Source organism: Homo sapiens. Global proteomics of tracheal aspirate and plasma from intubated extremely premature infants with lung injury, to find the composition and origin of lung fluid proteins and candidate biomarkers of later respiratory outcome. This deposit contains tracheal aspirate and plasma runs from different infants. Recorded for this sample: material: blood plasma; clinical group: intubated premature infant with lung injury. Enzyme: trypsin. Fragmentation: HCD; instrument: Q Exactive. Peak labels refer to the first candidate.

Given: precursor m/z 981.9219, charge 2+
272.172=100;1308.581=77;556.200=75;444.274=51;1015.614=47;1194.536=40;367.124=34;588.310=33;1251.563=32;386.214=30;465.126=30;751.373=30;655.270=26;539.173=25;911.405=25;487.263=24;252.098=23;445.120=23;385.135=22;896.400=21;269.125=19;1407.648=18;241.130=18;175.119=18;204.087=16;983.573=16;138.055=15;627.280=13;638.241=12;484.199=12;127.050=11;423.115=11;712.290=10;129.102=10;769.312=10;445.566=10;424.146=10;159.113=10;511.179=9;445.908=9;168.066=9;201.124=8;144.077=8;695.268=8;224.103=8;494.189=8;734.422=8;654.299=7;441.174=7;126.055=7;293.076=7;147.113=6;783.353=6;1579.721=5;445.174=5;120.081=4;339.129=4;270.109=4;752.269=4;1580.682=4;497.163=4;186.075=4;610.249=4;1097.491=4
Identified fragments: none
Top hit: unidentified
Observed mass: 1961.829 Da